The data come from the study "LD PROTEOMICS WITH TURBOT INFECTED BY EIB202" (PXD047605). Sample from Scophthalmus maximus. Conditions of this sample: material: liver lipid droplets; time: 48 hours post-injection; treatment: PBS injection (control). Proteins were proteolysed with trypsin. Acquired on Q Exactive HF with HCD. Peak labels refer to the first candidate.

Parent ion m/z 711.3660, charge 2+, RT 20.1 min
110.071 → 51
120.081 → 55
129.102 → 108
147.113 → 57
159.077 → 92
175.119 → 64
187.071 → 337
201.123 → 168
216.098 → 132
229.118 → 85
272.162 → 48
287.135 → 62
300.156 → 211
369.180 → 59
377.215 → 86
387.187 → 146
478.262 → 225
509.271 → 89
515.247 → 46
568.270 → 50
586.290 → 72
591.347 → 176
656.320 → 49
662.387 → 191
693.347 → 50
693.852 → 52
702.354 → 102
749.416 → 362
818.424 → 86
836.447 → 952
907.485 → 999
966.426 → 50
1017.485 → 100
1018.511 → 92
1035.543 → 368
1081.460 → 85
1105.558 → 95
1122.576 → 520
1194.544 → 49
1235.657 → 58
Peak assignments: 907.485 y9+, 836.447 y8+, 1122.576 y11+, 1035.543 y10+, 749.416 y7+, 187.071 b2+, 478.262 y4+, 300.156 b3+, 662.387 y6+, 591.347 y5+, 201.123 LS internal, 387.187 b4+, 216.098 SQ internal, 702.354 p-H2O++, 1105.558 y11-NH3+, 1018.511 y10-NH3+, 159.077 a2+, 509.271 y10-H2O++, 377.215 y3+, 586.290 b6+, 175.119 y1+, 287.135 SQA internal, 369.180 b4-H2O+, 1235.657 y12+, 568.270 b6-H2O+, 272.162 a3+, 515.247 b5+
Best candidate: GELSQASSALTTTR
Confidence: 99%
Precursor mass error: +1.2 ppm
Matched intensity: 87%
Bond coverage: 11 of 13
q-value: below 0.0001
Measured neutral mass: 1420.717 Da
Order not shown by the fragments: G1-E2